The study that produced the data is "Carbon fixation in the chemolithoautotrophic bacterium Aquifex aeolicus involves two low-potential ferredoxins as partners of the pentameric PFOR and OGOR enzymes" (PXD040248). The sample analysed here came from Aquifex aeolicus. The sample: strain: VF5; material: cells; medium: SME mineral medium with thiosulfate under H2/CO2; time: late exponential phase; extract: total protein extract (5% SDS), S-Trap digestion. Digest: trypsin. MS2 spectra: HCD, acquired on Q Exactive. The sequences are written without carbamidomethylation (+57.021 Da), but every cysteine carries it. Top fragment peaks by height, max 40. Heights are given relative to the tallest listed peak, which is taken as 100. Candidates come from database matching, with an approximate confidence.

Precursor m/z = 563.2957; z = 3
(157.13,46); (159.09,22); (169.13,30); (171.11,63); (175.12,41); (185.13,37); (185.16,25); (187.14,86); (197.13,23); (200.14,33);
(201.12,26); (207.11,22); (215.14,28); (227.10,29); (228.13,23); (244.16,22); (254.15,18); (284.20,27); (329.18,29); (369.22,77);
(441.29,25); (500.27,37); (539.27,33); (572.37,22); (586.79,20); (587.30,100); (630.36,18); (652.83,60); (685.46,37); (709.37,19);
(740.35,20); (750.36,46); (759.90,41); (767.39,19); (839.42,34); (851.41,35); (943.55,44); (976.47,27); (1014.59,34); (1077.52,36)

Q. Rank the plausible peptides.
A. VALVDPELTYSMPPR [0.99]

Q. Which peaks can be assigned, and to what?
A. 175.12: y1, 369.22: y3, 500.27: y4, 587.30: y5, 750.36: y6, 851.41: y7, 171.11: b2, 284.20: b3, 586.79: y10-H2O²⁺

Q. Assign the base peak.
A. For m/z 587.30, the assignment is y5: the last 5 residues (SMPPR), charge 1+.

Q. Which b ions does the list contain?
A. b2 and b3.

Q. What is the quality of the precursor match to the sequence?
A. Error in ppm: +0.1 (calculated m/z 563.2956).

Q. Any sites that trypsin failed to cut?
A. No missed cleavages.